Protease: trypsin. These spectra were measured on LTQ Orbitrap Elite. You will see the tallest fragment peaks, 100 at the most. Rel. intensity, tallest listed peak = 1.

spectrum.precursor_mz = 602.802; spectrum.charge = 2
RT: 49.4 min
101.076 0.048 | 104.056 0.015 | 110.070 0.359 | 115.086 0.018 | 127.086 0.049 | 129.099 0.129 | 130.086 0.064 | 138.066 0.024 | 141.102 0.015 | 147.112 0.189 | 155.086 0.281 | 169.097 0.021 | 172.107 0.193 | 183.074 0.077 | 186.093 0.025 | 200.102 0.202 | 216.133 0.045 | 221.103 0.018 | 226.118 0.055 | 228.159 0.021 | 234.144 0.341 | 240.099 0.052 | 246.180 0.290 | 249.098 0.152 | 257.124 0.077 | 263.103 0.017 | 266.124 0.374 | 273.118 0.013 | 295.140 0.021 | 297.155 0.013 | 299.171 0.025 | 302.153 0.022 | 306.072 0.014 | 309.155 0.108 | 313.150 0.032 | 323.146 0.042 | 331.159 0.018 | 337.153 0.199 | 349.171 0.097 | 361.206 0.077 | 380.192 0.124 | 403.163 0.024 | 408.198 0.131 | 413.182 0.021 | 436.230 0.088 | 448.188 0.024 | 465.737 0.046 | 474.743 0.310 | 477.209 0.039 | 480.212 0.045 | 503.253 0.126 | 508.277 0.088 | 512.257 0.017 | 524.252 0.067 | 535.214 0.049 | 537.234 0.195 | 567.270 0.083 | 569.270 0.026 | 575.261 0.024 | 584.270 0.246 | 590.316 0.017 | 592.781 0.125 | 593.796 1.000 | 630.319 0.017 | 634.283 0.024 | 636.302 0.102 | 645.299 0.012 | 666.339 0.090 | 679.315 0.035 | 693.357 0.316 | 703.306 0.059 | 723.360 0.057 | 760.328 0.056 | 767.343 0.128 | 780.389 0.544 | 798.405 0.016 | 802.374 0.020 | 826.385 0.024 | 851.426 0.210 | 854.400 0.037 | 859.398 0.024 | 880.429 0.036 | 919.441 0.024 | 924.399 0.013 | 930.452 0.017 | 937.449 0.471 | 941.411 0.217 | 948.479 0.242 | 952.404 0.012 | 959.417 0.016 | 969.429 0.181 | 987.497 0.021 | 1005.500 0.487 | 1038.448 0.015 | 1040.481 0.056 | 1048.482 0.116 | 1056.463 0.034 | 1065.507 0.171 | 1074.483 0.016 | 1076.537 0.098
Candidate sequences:
1. QAGPASGQFDVK: secure
Calculated mass: 1203.5884 Da; Matched intensity: 51%; Protein: Uncharacterized protein (POCTA_138.1.T0090058, A0A8S1SCR8); Neutral mass: 1203.589 Da
Assigned peaks: 147.11 y1, 246.18 y2, 361.21 y3, 508.28 y4, 693.36 y6, 780.39 y7, 851.43 y8, 948.48 y9, 474.74 y9++, 1005.50 y10, 503.25 y10++, 1076.54 y11, 200.10 b2, 257.12 b3, 569.27 b7, 959.42 b10, 130.09 y1-NH3, 465.74 y9-H2O++, 987.50 y10-H2O, 183.07 b2-NH3, 240.10 b3-NH3, 337.15 b4-NH3, 679.32 b8-H2O, 826.39 b9-H2O, 941.41 b10-H2O, 1040.48 b11-H2O, 172.11 a2, 593.80 p-H2O++, 141.10 internal PA-CO, 169.10 internal PA, 226.12 internal AGP, 263.10 internal FD, 273.12 internal SGQ, 297.16 internal AGPA, 313.15 internal GPAS